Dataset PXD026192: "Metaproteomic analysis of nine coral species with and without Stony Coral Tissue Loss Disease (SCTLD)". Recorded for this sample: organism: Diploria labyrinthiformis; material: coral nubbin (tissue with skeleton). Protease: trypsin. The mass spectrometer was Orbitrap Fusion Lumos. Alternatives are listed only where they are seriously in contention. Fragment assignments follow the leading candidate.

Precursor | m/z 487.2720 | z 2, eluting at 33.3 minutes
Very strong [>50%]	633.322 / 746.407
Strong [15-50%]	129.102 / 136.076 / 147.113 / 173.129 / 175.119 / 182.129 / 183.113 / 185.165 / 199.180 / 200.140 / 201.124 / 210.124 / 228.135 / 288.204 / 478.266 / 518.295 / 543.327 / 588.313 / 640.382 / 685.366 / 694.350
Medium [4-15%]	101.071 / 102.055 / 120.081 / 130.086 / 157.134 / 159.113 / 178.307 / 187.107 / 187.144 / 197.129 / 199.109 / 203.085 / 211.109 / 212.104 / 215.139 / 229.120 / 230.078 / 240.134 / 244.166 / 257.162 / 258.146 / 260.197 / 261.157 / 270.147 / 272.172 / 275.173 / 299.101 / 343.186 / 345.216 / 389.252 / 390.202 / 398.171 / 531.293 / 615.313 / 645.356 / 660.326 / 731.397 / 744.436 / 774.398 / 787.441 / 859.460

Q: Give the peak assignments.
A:
175.119 y1+
288.204 y2+
389.252 y3+
518.295 y4+
633.322 y5+
746.407 y6+
228.135 b2+
615.313 y5-H2O+
210.124 b2-H2O+
211.109 b2-NH3+
101.071 a1+
200.140 a2+
478.266 p-H2O++
102.055 Imm-E

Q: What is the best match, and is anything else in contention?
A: QVIDETIR [0.99]

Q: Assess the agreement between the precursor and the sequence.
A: The computed m/z is 487.2693; the error is therefore +5.6 ppm.

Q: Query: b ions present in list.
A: b2.